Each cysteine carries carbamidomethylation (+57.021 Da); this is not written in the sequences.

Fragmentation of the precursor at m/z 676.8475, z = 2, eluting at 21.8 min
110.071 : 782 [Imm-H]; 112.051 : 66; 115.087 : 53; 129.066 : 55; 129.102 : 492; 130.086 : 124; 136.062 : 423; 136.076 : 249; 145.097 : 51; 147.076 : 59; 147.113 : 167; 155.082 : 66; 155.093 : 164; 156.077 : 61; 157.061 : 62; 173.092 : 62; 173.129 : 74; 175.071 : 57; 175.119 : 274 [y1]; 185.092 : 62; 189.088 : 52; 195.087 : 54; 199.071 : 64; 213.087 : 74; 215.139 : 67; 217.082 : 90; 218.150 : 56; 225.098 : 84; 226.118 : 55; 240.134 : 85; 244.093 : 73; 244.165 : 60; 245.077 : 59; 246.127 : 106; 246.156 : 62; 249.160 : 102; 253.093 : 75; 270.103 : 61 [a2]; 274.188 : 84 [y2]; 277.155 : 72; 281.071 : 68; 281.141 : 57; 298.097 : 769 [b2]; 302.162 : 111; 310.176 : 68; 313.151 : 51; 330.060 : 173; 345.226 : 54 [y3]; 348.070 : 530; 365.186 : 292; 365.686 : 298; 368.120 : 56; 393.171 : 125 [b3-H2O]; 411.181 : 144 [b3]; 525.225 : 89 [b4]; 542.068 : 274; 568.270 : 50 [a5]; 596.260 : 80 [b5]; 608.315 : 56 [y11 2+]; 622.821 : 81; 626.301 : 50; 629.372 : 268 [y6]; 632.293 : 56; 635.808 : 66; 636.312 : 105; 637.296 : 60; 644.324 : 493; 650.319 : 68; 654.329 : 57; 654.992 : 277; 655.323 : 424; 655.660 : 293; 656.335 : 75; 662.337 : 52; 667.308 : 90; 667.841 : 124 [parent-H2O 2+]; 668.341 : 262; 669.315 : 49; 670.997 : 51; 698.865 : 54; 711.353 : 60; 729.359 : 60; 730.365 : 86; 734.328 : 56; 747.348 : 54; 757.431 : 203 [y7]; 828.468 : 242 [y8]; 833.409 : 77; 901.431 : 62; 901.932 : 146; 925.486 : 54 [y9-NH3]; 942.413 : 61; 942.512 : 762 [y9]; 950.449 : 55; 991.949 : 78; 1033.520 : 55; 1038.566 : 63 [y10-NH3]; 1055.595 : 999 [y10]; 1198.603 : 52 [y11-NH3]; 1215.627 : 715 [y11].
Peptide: HCINAQGQVAVR [0.99]
Elemental formula: C55H93N21O17S | Theoretical neutral mass: 1351.6779 Da | Matched intensity: 40% | Bond coverage: 9 of 11 | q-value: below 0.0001 | Source protein: U3 small nucleolar RNA-associated protein 25 homolog (Utp25, Q8BTT6) | Species: Mus musculus | Observed mass: 1351.680 Da

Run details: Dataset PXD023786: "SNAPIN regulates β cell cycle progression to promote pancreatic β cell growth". Source species: Mus musculus. Sample conditions: strain: Min6; material: pancreatic beta cell line cells; treatment: anti-Flag pull-down; extract: Flag immunoprecipitation eluate. Cleavage enzyme: trypsin. Note that the data were acquired on Orbitrap Fusion Lumos with HCD fragmentation.